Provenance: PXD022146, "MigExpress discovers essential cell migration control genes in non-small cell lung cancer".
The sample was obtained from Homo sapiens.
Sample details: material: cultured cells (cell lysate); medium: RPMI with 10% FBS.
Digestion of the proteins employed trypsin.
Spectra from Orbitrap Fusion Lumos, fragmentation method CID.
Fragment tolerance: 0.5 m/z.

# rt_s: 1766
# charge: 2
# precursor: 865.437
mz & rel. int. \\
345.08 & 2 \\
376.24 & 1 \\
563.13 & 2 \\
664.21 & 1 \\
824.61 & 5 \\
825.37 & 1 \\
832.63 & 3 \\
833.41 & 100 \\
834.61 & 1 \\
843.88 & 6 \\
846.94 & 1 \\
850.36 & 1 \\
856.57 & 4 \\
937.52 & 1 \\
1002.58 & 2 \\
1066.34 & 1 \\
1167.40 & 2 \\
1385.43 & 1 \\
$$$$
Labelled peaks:
345.08	b1 +(+229.16)-D
563.13	b3 +AF
664.21	b4 +T
850.36	b5 +W
856.57	p-18^2+
Best match: (+229.16)-DAFTWNM(+15.99)NEK(+229.16) (0.90)
Mods: a TMT 6/10/11-plex tag on the N-terminus, oxidation on M7 and a TMT 6/10/11-plex tag on K10
Chemical formula: C71[13C]8H118N16[15N]2O23S
Calculated mass: 1728.8547 Da
Bond coverage: 4 of 9
Observed mass: 1728.859 Da
Order taken from the database: A2-F3, N6-K10